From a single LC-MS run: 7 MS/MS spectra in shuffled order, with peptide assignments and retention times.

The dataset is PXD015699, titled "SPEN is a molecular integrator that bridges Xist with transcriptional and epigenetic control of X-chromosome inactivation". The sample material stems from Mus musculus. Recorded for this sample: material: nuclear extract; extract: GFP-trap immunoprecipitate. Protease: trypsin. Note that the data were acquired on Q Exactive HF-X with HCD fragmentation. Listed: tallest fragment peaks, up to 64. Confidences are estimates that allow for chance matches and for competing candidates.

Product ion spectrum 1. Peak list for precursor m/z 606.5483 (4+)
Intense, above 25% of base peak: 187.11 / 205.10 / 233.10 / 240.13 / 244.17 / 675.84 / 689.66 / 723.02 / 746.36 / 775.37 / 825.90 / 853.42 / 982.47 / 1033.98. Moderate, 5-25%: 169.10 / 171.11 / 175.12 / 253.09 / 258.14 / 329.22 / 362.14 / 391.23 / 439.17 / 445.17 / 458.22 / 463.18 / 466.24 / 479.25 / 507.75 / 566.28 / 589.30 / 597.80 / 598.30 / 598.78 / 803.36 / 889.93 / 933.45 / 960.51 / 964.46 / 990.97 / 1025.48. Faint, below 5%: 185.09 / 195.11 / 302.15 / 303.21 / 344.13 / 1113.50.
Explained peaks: 169.10 -> b(2)-H2O, 171.11 -> int(AV), 175.12 -> y(1), 187.11 -> b(2), 240.13 -> b(3)-H2O, 258.14 -> b(3), 302.15 -> y(4) 2+, 466.24 -> y(3), 675.84 -> y(12) 2+, 689.66 -> y(18) 3+, 746.36 -> y(20) 3+, 775.37 -> y(21) 3+, 825.90 -> y(14) 2+, 889.93 -> y(15) 2+, 933.45 -> y(16) 2+, 1025.48 -> y(18)-NH3 2+, 1033.98 -> y(18) 2+
Assignment: VSAVSNSQHYPHRGSGGVHQYR (near certain, 99%)
Elution time: 21.6 minutes

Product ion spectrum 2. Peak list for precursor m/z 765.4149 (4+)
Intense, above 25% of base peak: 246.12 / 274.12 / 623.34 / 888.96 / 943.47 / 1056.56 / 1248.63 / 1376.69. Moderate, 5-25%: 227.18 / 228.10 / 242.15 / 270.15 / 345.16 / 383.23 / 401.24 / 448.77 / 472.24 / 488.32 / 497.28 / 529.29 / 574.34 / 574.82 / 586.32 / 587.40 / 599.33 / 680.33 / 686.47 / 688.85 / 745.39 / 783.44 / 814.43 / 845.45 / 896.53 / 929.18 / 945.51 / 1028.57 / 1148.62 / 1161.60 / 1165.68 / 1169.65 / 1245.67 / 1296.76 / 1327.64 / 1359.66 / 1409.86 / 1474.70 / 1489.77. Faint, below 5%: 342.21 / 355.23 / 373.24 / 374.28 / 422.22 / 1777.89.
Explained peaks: 227.18 -> int(II), 242.15 -> int(LQ), 246.12 -> a(2), 274.12 -> b(2), 342.21 -> int(VNK), 345.16 -> b(3), 355.23 -> int(LLQ), 374.28 -> y(3), 401.24 -> int(ILSS), 472.24 -> b(9) 2+, 488.32 -> y(4), 680.33 -> y(12)-NH3 2+, 688.85 -> y(12) 2+, 745.39 -> y(13) 2+, 845.45 -> y(15) 2+, 888.96 -> y(16) 2+, 929.18 -> y(26) 3+, 943.47 -> b(9), 945.51 -> y(17) 2+, 1028.57 -> a(10), 1056.56 -> b(10), 1161.60 -> y(10), 1169.65 -> b(11), 1248.63 -> y(11), 1359.66 -> y(12)-NH3, 1376.69 -> y(12), 1489.77 -> y(13)
Assignment: SWASINRGAIILSSLLQSCDQEVVNKVK (near certain, 99%)
Elution time: 92.0 minutes

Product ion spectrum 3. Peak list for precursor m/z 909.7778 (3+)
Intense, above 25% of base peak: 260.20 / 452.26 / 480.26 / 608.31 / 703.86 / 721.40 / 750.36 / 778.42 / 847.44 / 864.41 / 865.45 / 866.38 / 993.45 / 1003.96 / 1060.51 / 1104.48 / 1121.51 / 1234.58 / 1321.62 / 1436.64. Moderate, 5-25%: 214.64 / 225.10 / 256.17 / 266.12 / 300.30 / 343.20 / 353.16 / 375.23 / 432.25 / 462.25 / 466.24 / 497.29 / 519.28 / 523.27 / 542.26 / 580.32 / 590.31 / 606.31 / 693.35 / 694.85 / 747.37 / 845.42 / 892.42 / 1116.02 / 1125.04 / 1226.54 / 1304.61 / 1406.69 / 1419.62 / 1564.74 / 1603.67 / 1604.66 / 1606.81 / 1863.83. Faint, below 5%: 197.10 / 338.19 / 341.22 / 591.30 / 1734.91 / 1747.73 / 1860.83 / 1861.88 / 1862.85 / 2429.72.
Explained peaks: 197.10 -> int(SH-CO), 225.10 -> int(SH), 256.17 -> b(3), 260.20 -> y(2), 266.12 -> int(HQ), 338.19 -> int(LSH), 343.20 -> b(4), 353.16 -> int(SHQ), 375.23 -> y(3), 432.25 -> y(4), 452.26 -> a(5), 462.25 -> b(5)-H2O, 466.24 -> int(LSHQ), 480.26 -> b(5), 519.28 -> y(5), 580.32 -> a(6), 590.31 -> b(6)-H2O, 606.31 -> y(6), 608.31 -> b(6), 693.35 -> y(7), 694.85 -> b(14)-H2O 2+, 703.86 -> b(14) 2+, 721.40 -> b(7), 747.37 -> b(15) 2+, 750.36 -> y(8), 778.42 -> b(8), 847.44 -> b(9)-H2O, 864.41 -> y(9), 865.45 -> b(9), 993.45 -> y(10), 1003.96 -> y(20) 2+, 1060.51 -> y(21) 2+, 1104.48 -> y(11)-NH3, 1116.02 -> y(22)-NH3 2+, 1121.51 -> y(11), 1234.58 -> y(12), 1304.61 -> y(13)-NH3, 1321.62 -> y(13), 1406.69 -> b(14), 1419.62 -> y(14)-NH3, 1436.64 -> y(14), 1564.74 -> y(15), 1606.81 -> b(16), 1734.91 -> b(17), 1862.85 -> y(18)
Assignment: AALSHQLGSPSNKDSLQENGSSSGDLK (near certain, 99%)
Elution time: 33.0 minutes

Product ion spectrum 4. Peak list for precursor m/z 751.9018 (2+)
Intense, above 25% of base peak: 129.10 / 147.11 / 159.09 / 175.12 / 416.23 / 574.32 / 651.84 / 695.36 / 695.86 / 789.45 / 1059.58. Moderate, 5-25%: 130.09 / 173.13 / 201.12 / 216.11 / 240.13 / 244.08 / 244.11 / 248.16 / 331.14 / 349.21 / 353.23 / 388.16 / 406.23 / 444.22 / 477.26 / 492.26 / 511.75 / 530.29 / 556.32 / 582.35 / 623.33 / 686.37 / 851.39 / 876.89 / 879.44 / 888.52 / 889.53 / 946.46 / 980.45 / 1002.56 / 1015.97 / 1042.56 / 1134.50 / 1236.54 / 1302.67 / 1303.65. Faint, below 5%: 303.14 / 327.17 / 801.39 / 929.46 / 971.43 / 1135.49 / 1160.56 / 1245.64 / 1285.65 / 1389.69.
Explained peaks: 129.10 -> y(1)-H2O, 130.09 -> y(1)-NH3, 147.11 -> y(1), 159.09 -> imm. W, 173.13 -> a(2), 201.12 -> b(2), 216.11 -> int(GW-CO), 240.13 -> b(3)-H2O, 244.11 -> int(GW), 248.16 -> y(2), 327.17 -> int(PAGT), 331.14 -> int(SGW), 349.21 -> y(3), 388.16 -> int(SGWG), 406.23 -> y(4), 416.23 -> a(4), 444.22 -> b(4), 477.26 -> y(5), 530.29 -> y(11) 2+, 556.32 -> y(6)-H2O, 574.32 -> y(6), 623.33 -> y(12) 2+, 651.84 -> y(13) 2+, 695.36 -> y(14) 2+, 695.86 -> y(14) 2+ iso1, 789.45 -> y(8), 801.39 -> b(8), 888.52 -> y(9), 1002.56 -> y(10), 1042.56 -> y(11)-NH3, 1059.58 -> y(11), 1285.65 -> y(13)-NH3, 1302.67 -> y(13)
Assignment: LSGWGNVSKPAGTTK (near certain, 99%)
Elution time: 31.9 minutes

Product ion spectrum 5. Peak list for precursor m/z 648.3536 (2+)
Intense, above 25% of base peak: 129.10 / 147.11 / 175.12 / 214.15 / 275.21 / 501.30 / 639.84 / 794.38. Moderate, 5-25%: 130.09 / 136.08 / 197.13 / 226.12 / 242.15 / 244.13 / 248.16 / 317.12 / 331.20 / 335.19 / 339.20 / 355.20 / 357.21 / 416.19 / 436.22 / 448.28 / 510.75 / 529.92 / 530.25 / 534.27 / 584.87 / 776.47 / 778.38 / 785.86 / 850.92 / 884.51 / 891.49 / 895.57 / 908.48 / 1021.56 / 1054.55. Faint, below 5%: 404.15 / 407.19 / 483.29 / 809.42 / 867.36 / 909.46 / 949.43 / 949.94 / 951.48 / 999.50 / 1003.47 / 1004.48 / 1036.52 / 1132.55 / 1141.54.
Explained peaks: 129.10 -> y(1)-H2O, 130.09 -> y(1)-NH3, 136.08 -> imm. Y, 147.11 -> y(1), 214.15 -> a(2), 242.15 -> b(2), 275.21 -> y(2), 355.20 -> int(PEK), 501.30 -> y(4), 639.84 -> parent-NH3 2+, 776.47 -> y(6), 778.38 -> b(6)-NH3, 891.49 -> y(7), 1004.48 -> b(8)-NH3, 1054.55 -> y(8)
Assignment: QIYDKFPEKK (near certain, 99%)
Elution time: 26.8 minutes

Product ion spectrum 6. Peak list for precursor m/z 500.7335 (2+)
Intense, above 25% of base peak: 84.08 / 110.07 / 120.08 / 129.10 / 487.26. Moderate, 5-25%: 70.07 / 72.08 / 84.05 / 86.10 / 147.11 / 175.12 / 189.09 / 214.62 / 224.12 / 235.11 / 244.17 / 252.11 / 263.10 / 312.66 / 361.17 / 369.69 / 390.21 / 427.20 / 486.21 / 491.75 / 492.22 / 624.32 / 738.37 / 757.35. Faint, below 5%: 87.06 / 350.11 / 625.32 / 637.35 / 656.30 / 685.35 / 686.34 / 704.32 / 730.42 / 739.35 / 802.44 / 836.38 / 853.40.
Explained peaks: 70.07 -> imm. P, 84.05 -> imm. Q-NH3, 87.06 -> imm. N, 110.07 -> imm. H, 120.08 -> imm. F, 175.12 -> y(1), 224.12 -> int(NH-CO), 235.11 -> a(2), 252.11 -> int(NH), 263.10 -> b(2), 312.66 -> y(5) 2+, 361.17 -> y(6)-NH3 2+, 369.69 -> y(6) 2+, 390.21 -> y(3), 427.20 -> y(7) 2+, 487.26 -> y(4), 492.22 -> parent-NH3 2+, 624.32 -> y(5), 738.37 -> y(6), 836.38 -> y(7)-NH3, 853.40 -> y(7)
Assignment: FDNHPSQR (near certain, 99%)
Elution time: 16.6 minutes

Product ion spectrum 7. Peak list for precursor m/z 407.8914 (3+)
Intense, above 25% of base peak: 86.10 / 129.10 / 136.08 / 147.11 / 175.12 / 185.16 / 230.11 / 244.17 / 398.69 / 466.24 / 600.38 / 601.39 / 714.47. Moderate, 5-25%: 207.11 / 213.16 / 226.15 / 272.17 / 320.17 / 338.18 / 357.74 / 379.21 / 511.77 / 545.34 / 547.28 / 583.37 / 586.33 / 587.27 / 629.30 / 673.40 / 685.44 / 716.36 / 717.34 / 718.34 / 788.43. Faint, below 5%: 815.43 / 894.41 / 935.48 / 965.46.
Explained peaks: 86.10 -> imm. L/I, 129.10 -> y(1)-H2O, 147.11 -> y(1), 511.77 -> y(8) 2+, 545.34 -> y(4), 547.28 -> y(9) 2+, 673.40 -> y(5), 788.43 -> y(6)
Assignment: KASFDQLREK (near certain, 99%)
Elution time: 23.4 minutes